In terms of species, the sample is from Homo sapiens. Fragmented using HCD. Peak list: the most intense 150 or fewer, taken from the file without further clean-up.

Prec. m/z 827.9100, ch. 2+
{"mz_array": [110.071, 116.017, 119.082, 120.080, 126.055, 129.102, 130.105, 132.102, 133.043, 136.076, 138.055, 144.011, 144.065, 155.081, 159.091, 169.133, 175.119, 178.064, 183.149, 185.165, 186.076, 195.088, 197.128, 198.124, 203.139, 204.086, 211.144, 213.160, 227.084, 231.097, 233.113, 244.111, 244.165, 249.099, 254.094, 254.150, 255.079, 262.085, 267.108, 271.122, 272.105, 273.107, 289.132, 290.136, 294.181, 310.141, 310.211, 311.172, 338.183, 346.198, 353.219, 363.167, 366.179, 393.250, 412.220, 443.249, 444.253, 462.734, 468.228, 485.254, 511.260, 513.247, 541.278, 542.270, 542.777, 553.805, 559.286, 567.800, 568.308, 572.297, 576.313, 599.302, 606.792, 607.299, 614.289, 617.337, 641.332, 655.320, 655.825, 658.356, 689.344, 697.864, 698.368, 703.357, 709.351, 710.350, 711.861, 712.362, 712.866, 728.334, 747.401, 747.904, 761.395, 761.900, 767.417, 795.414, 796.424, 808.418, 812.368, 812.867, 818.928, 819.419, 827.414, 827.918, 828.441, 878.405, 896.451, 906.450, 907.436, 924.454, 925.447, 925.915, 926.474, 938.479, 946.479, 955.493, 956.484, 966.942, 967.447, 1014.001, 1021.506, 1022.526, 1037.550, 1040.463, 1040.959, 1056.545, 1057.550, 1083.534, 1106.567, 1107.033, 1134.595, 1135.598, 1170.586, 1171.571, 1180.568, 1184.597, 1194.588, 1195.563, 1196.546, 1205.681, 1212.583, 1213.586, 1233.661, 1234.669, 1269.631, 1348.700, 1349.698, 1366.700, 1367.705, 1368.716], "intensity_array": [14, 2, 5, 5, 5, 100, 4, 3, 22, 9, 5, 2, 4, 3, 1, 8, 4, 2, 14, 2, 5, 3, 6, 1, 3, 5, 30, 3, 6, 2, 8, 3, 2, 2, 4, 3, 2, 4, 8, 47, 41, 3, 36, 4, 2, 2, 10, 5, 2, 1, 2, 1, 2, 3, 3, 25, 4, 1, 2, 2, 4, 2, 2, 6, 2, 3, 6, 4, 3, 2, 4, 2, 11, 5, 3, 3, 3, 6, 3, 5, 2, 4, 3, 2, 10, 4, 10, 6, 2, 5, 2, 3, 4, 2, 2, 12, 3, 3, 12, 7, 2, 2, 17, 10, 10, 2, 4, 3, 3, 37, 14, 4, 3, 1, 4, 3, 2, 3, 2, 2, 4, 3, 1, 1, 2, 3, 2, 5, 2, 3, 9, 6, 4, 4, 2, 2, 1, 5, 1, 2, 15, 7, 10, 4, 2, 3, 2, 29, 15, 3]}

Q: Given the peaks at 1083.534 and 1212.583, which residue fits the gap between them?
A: The gap equals 129.049 and corresponds to glutamate (E), which has a residue mass of 129.043.

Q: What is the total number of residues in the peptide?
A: Length: 14 residues.

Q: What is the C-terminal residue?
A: Aspartate (D).

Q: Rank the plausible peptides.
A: C[Carbamidomethyl]KPVNTFVHEPLVD (confidence 0.90)

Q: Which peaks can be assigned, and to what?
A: 110.071 is imm H | 120.080 is imm F | 133.043 is a1+ | 169.133 is internal PV-CO | 183.149 is internal PL-CO | 185.165 is internal LV-CO | 197.128 is internal PV | 211.144 is internal PL | 213.160 is internal LV | 233.113 is y2+ | 249.099 is internal HE-H2O | 267.108 is internal HE | 271.122 is b2-H2O+ | 272.105 is b2-NH3+ | 273.107 is b2-NH3+ M+1 | 289.132 is b2+ | 290.136 is b2+ M+1 | 310.211 is internal PLV | 311.172 is internal PVN | 346.198 is y3+ | 363.167 is internal NTF | 366.179 is internal VHE | 412.220 is internal PVNT | 443.249 is y4+ | 444.253 is y4+ M+1 | 468.228 is b4-NH3+ | 485.254 is b4+ | 513.247 is internal FVHE | 542.270 is b9++ | 559.286 is internal PVNTF | 572.297 is y5+ | 599.302 is b5+ | 606.792 is b10++ | 607.299 is b10++ M+1 | 655.320 is b11++ | 655.825 is b11++ M+1 | 658.356 is internal PVNTFV | 703.357 is b12-NH3++ | 709.351 is y6+ | 710.350 is y6+ M+1 | 711.861 is b12++ | 712.362 is b12++ M+1 | 712.866 is b12++ M+2 | 747.904 is y13++ | 761.395 is b13++ | 761.900 is b13++ M+1 | 808.418 is y7+ | 827.918 is prec++ | 946.479 is b8+ | 955.493 is y8+ | 1056.545 is y9+ | 1057.550 is y9+ M+1 | 1083.534 is b9+ | 1170.586 is y10+ | 1195.563 is b10-NH3+ | 1212.583 is b10+ | 1213.586 is b10+ M+1 | 1269.631 is y11+ | 1348.700 is y12-H2O+ | 1349.698 is y12-H2O+ M+1 | 1366.700 is y12+ | 1367.705 is y12+ M+1 | 1368.716 is y12+ M+2